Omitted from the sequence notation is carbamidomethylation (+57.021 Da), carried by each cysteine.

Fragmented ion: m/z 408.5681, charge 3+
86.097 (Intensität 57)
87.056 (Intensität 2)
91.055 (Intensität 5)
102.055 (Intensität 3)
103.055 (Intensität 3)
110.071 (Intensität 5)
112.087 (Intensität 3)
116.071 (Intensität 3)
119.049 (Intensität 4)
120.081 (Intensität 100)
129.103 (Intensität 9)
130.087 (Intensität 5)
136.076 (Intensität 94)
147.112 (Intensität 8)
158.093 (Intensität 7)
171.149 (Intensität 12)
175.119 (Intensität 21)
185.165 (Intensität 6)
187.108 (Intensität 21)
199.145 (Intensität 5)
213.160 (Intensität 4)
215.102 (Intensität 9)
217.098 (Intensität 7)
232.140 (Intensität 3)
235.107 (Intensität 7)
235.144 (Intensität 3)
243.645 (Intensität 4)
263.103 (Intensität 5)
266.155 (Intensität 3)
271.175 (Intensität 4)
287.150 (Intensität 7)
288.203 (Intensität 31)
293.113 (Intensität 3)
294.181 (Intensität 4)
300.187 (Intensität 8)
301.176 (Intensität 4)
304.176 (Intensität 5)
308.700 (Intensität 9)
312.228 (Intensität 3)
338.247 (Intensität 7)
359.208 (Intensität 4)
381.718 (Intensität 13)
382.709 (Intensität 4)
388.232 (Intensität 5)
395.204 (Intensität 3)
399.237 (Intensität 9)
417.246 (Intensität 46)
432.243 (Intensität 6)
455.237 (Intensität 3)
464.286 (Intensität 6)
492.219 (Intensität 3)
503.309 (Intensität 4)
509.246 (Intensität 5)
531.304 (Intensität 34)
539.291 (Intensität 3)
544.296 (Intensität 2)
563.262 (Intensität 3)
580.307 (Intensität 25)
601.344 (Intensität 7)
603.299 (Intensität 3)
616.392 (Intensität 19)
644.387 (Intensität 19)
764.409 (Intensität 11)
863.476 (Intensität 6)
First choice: FRLNLYELR (confident, 98%)
PTMs: none
Molecular formula: C57H90N16O14
Error: +0.2 ppm
Share of listed intensity explained: 66%
Bonds covered: 6 of 8
From protein: Proteasome subunit beta (NEMVEDRAFT_v1g99390, A7S085)
Protein's organism: Nematostella vectensis
Neutral mass: 1222.682 Da
Order not shown by the fragments: F1-R2, L3-N4
Marked peaks: Imm-L/I = 86.097, Imm-N = 87.056, Imm-E = 102.055, Imm-R-NH3 = 112.087, Imm-F = 120.081, Imm-Y = 136.076, y1-NH3 = 158.093, y1 = 175.119, b4²⁺ = 266.155, y2-NH3 = 271.175, b2-NH3 = 287.150, y2 = 288.203, internal YE = 293.113, b2 = 304.176, y3-H2O = 399.237, y3 = 417.246, a4 = 503.309, b4 = 531.304, y4 = 580.307, a5 = 616.392, b5 = 644.387

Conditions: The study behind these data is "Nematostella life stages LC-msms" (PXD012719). The sample was prepared from Nematostella vectensis. Digestion was done with trypsin. Fragmentation by HCD; spectra measured on Q Exactive.